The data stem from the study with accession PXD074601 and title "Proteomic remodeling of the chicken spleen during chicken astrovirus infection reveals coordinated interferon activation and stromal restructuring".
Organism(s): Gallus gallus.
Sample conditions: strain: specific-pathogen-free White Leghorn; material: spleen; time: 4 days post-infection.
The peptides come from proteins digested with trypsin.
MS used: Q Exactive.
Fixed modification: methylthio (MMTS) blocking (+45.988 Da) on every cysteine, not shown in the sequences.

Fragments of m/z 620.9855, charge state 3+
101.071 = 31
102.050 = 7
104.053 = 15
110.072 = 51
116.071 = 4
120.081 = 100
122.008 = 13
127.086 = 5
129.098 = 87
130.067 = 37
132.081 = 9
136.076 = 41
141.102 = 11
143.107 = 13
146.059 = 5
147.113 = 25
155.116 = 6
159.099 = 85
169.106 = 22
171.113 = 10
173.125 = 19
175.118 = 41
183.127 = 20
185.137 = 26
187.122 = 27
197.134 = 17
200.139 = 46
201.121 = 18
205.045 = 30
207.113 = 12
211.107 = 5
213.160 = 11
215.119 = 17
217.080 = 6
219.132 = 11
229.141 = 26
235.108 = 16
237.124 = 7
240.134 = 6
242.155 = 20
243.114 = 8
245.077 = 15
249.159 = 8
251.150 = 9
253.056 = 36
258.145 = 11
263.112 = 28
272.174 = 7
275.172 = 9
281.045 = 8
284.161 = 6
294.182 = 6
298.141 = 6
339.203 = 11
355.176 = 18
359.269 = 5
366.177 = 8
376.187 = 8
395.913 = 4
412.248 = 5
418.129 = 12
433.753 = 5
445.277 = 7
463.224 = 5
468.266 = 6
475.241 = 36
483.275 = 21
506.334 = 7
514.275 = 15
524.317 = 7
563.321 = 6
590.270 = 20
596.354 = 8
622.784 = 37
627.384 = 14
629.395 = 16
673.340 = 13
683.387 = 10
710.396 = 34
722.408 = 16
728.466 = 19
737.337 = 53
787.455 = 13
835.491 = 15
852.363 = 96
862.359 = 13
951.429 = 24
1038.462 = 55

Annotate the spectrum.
{"imm F": 120.081, "y1": 175.118, "a2": 200.139, "b2-NH3": 211.107, "b3-NH3": 339.203, "internal PAW": 355.176, "b7++": 412.248, "y3": 475.241, "b5": 524.317, "y4": 590.270, "b6": 710.396, "y5": 737.337, "y6": 852.363, "y7": 951.429, "y8": 1038.462}

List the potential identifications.
1. NIKPAWLSVDFDNWR, high

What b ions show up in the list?
b5, b6 and b7.